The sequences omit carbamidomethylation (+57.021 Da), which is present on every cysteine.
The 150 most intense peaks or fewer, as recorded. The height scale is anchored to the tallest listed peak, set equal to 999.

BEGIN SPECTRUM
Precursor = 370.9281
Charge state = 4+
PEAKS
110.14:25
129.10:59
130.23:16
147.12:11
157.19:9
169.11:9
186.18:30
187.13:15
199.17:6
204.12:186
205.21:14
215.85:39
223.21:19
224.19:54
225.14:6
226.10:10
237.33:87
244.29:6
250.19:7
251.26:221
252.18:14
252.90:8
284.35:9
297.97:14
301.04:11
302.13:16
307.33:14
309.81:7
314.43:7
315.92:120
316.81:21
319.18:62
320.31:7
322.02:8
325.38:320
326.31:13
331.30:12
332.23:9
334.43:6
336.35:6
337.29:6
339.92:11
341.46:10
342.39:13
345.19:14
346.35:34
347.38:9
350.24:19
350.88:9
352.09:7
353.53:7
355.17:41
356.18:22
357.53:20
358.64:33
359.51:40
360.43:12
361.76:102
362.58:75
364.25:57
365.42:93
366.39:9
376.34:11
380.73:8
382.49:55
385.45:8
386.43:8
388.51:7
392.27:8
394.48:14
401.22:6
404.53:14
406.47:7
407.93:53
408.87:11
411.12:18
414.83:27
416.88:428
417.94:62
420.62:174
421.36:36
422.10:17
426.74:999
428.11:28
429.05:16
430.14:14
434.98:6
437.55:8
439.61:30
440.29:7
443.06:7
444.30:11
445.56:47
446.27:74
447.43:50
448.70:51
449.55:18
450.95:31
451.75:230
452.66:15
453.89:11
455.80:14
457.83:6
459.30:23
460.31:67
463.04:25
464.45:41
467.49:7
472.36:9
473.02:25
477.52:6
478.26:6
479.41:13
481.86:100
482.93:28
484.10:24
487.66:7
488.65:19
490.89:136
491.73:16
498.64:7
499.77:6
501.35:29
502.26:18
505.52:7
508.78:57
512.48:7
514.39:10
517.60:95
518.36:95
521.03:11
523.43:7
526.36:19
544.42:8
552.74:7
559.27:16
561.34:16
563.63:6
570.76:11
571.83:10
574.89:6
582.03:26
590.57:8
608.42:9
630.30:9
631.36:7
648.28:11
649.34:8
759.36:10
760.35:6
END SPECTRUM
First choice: HLIHESDSDKDGK
Conf.: 90%
Could also be: none in contention
PTMs: none
Error: -8.1 ppm
Matched intensity: 32%
Bonds covered: 8 of 12
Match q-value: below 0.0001
Source protein: Reticulocalbin-3 (CGI_10008850, K1PH89)
Species: Magallana gigas
Measured neutral mass: 1479.683 Da
Residues the ladder does not order: H1-I3, S6-D7, G12-K13
Labelled peaks: 186.18 y2-H2O, 204.12 y2, 251.26 b2 or b4++, 315.92 b5++, 319.18 y3, 325.38 y6++, 364.25 b3, 416.88 b7++, 460.31 b8++, 481.86 y9-H2O++, 490.89 y9++, 501.35 b4, 517.60 b9++, 582.03 b10++

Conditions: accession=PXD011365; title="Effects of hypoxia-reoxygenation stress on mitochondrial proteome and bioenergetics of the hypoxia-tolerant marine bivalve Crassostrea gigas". The specimen is from Magallana gigas. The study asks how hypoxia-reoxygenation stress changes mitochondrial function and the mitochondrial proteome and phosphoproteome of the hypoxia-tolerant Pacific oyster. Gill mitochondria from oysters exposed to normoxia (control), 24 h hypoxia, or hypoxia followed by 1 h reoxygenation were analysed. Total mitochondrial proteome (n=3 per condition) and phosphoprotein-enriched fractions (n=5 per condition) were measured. Sample conditions: material: gill mitochondria; extract: phosphoprotein-enriched mitochondrial proteins. Protease used: trypsin. MS2 resolution: low (0.5 m/z tolerance).